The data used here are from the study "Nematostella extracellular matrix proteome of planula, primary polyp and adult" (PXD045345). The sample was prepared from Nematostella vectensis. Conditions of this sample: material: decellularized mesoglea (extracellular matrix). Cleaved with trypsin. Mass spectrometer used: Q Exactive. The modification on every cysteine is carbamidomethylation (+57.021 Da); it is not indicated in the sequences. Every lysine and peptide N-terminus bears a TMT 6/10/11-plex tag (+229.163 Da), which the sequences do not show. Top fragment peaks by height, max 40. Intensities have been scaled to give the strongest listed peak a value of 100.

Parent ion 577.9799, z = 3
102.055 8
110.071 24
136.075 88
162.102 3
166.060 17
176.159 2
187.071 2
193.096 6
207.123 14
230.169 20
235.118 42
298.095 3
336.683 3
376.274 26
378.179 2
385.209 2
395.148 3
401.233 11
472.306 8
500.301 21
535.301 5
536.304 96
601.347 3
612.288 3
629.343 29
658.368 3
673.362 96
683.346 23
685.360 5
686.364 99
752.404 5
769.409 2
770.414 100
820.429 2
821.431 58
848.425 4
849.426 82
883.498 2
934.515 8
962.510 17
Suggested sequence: GNVEGYIPHCK
ID confidence: 99%
Modifications: only the fixed ones
Elemental formula: C71[13C]8H124N18[15N]2O21S
Calculated monoisotopic mass: 1730.9180 Da
Error: -0.1 ppm
Bond coverage: 9 of 10
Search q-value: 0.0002
Explained peaks: 102.055 immonium E, 110.071 immonium H, 136.075 immonium Y, 187.071 int(EG), 207.123 int(PH-28), 230.169 whole tag, 235.118 int(PH), 298.095 int(HC), 376.274 y1, 395.148 int(PHC), 401.233 b2, 472.306 a3, 500.301 b3, 536.304 y2, 601.347 a4, 629.343 b4, 658.368 a5, 673.362 y3, 686.364 b5, 752.404 y4-18, 770.414 y4, 821.431 a6, 849.426 b6, 883.498 y5, 934.515 a7, 962.510 b7